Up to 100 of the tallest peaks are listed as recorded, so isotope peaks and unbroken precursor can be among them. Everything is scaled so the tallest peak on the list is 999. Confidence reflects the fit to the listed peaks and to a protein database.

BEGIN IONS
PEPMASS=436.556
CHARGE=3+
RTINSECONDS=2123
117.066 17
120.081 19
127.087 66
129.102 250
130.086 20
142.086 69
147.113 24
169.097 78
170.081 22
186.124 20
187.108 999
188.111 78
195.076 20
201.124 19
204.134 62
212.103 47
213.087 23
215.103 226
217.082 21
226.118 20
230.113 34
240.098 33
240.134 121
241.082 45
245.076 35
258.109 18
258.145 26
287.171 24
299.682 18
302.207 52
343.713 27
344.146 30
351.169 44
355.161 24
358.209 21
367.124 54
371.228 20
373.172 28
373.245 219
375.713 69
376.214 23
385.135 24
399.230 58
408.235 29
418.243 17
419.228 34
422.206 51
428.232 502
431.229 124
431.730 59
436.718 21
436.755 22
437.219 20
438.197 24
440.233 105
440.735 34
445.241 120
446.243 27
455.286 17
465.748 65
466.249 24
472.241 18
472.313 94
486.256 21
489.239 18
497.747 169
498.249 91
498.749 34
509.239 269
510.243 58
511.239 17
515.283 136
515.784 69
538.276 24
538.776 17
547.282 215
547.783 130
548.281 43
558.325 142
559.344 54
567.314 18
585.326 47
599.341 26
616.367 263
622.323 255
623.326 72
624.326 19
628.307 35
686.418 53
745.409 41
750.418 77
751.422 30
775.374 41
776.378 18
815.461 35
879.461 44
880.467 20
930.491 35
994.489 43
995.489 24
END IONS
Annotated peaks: 147.11 is y1 +K, 204.13 is y2 +G, 351.17 is y3 +M[Oxidation], 422.21 is y4 +A, 509.24 is y5 +S, 622.32 is y6 +I, 750.42 is y7 +K, 375.71 is y7 2+, 879.46 is y8 +E, 440.23 is y8 2+, 994.49 is y9 +D, 497.75 is y9 2+, 547.28 is y10 2+ +V, 215.10 is b2 +DV, 129.10 is y1-H2O, 130.09 is y1-NH3, 186.12 is y2-H2O, 287.17 is y3-CH4SO, 358.21 is y4-CH4SO, 445.24 is y5-CH4SO, 558.33 is y6-CH4SO, 686.42 is y7-CH4SO, 343.71 is y7-CH4SO 2+, 815.46 is y8-CH4SO, 408.24 is y8-CH4SO 2+, 431.23 is y8-H2O 2+, 930.49 is y9-CH4SO, 465.75 is y9-CH4SO 2+, 489.24 is y9-NH3 2+, 515.28 is y10-CH4SO 2+, 538.28 is y10-H2O 2+, 187.11 is a2, 201.12 is int IS, 217.08 is int DE-CO, 240.13 is int EK-H2O, 245.08 is int DE, 258.15 is int EK, 344.15 is int VDE, 355.16 is int DEK-H2O, 371.23 is int EKI, 373.17 is int DEK, 472.24 is int VDEK, 486.26 is int DEKI, 188.11 is a2 13C, 376.21 is y7 2+ 13C, 431.73 is y8-H2O 2+ 13C, 440.74 is y8 2+ 13C, 446.24 is y5-CH4SO 13C, 466.25 is y9-CH4SO 2+ 13C, 498.25 is y9 2+ 13C, 498.75 is y9 2+ 13C2, 510.24 is y5 13C, 515.78 is y10-CH4SO 2+ 13C, 538.78 is y10-H2O 2+ 13C, 547.78 is y10 2+ 13C, 548.28 is y10 2+ 13C2, 623.33 is y6 13C, 624.33 is y6 13C2, 751.42 is y7 13C, 880.47 is y8 13C, 995.49 is y9 13C
Best match: DVVDEKISAM[Oxidation]GK (almost certain)
Modified residues: oxidation on M10; Bond coverage: 10 of 11; Neutral mass: 1306.646 Da; Residues the ladder does not order: D1-V2

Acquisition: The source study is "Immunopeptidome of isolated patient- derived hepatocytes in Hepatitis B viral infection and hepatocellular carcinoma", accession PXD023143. Species sampled: Homo sapiens. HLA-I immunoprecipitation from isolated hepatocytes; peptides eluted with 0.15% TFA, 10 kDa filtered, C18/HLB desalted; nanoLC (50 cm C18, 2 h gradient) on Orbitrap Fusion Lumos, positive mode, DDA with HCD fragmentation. Sample details: extract: HLA-I bound peptides (immunoprecipitation). The spectra come from peptides that were not subjected to protease digestion. Fragmentation by HCD; spectra measured on Orbitrap Fusion Lumos.